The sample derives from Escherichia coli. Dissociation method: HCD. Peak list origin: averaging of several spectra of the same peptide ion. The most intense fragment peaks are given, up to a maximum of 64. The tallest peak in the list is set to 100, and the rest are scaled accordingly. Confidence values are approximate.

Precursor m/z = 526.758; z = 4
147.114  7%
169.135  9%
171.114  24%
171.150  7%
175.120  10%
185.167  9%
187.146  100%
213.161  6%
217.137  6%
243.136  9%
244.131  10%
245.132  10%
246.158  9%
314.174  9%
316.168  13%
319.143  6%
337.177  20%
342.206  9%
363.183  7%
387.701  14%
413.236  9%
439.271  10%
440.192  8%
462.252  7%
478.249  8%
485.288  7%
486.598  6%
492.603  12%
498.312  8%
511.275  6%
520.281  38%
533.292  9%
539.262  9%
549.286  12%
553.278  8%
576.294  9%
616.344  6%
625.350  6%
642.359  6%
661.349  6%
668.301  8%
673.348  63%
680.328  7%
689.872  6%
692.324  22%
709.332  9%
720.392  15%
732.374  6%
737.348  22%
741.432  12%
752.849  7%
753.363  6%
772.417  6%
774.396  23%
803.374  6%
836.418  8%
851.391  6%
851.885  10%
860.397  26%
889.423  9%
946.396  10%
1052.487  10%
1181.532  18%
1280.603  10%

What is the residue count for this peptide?
18 residues long.

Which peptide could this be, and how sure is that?
GITINTSHVEYDTPTRHY (near certain)

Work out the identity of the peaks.
| m/z | ion |
|---|---|
| 673.35 | y5 |
| 860.40 | y14^2 |
| 171.11 | b2 |
| 774.40 | y6 |
| 337.18 | y5^2 |
| 1181.53 | y9 |
| 387.70 | y6^2 |
| 1280.60 | y10 |
| 1052.49 | y8 |
| 851.89 | y14-NH3^2 |
| 709.33 | y11^2 |
| 576.29 | y4 |
| 889.42 | y7 |
| 440.19 | NTSH internal |
| 752.85 | y12^2 |
| 462.25 | b9^2 |
| 851.39 | y14-H2O^2 |
| 753.36 | y12^2+i |
| 803.37 | y13^2 |
| 319.14 | y2 |

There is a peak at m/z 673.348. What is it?
The signal at m/z 673.348 corresponds to y5, namely the last 5 residues (PTRHY), charge 1+.

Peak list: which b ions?
b2 and b9.

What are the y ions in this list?
y2, y4, y5, y6, y7, y8, y9, y10, y11, y12, y13 and y14.